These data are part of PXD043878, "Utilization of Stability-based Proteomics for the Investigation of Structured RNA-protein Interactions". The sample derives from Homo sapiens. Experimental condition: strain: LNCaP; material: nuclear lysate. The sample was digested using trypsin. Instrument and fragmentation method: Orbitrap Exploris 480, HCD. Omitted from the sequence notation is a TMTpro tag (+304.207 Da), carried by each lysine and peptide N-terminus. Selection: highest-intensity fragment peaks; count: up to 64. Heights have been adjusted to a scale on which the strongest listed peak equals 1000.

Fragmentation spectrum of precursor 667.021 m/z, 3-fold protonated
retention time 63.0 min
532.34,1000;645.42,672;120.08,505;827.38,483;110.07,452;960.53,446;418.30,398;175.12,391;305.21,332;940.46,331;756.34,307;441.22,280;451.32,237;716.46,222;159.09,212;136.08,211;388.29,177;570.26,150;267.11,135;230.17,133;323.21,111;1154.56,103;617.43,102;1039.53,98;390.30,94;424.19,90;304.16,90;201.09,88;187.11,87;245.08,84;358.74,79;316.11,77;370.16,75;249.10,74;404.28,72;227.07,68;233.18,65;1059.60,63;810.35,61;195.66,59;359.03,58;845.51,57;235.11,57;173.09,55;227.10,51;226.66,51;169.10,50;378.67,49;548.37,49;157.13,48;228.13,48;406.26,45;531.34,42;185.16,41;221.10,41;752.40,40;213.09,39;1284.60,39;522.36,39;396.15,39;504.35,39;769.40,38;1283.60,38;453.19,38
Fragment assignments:
m/z 175.12: y1
m/z 304.16: y2
m/z 441.22: y3
m/z 570.26: y4
m/z 756.34: y5
m/z 378.67: y5(2+)
m/z 827.38: y6
m/z 940.46: y7
m/z 1039.53: y8
m/z 1154.56: y9
m/z 1283.60: y10
m/z 418.30: b1
m/z 532.34: b2
m/z 645.42: b3
m/z 716.46: b4
m/z 845.51: b5
m/z 960.53: b6
m/z 1059.60: b7
m/z 424.19: y3-17
m/z 370.16: y5-17(2+)
m/z 810.35: y6-17
m/z 390.30: a1
m/z 504.35: a2
m/z 617.43: a3
m/z 173.09: AE-28 internal
m/z 201.09: AE internal
m/z 227.07: ED-18 internal
m/z 228.13: NL internal
m/z 245.08: ED internal
m/z 249.10: EH-18 internal
m/z 267.11: EH internal
m/z 316.11: AED internal
m/z 396.15: EHE internal
m/z 453.19: WEH internal
m/z 110.07: imm(H)
m/z 159.09: imm(W)
m/z 305.21: cleaved tag
m/z 1284.60: y10+i
Proposed peptide: INLAEDVLAWEHER, probability 99%
PTMs: only the fixed ones | Cleavages seen: 13 of 13 | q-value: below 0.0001 | Protein: BOS complex subunit NCLN (NCLN, Q969V3) | Species: Homo sapiens | Precursor neutral mass: 1998.041 Da | Stretches of unproven order: none